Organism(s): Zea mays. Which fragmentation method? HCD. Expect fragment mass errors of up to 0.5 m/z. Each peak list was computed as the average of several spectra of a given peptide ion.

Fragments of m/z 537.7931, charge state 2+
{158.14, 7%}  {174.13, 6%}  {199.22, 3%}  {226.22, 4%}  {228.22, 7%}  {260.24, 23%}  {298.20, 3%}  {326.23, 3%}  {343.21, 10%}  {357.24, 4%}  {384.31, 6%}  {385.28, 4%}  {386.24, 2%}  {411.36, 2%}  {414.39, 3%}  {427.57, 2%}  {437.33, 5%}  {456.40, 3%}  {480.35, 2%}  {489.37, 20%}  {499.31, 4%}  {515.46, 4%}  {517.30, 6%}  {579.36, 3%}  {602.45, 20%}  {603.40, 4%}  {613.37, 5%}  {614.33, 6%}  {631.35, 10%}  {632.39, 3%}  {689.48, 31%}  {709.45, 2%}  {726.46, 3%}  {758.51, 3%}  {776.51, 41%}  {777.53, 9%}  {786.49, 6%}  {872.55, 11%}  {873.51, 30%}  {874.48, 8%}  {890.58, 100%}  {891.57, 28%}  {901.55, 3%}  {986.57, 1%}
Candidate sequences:
- AINSSLNDLK - confident
PTMs: none | Chemical formula: C45H79N13O17 | Share of listed intensity explained: 73% | Bond coverage: 6 of 9 | Order taken from the database: A1-I2, N7-D8, L9-K10
Interpreted peaks:
260.24 y2
357.24 y3-18
456.40 b5-17
489.37 y4
602.45 y5
603.40 y5 M+1
689.48 y6
758.51 y7-18
776.51 y7
777.53 y7 M+1
872.55 y8-18
873.51 y8-17
874.48 y8-17 M+1
890.58 y8
891.57 y8 M+1
986.57 y9-17